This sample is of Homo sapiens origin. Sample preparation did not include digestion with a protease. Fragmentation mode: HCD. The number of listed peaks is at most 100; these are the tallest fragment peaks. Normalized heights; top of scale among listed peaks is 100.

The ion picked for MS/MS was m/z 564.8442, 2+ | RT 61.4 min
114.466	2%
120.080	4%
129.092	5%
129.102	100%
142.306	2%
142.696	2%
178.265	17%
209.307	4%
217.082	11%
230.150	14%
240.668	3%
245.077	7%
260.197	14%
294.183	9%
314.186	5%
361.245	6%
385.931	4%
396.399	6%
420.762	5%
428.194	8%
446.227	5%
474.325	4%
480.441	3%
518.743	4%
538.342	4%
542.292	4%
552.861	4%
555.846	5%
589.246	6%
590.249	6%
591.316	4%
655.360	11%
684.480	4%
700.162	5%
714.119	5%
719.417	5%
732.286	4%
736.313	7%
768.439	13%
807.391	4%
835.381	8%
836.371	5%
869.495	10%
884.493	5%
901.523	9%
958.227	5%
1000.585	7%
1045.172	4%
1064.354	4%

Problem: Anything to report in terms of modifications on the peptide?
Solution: No, none to report.

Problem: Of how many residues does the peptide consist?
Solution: Residue count: 10.

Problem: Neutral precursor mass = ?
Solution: Subtract 1.00728 from the m/z and multiply the result by 2: 1127.674 Da.

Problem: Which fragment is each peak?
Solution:
260.197 y2
361.245 y3
428.194 b4-17
474.325 y4
555.846 parent-18^2
655.360 b6
768.439 b7
869.495 b8
884.493 y8-17
901.523 y8
1000.585 y9

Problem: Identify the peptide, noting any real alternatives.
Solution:
1. KVCNPIITKL (confidence 0.99)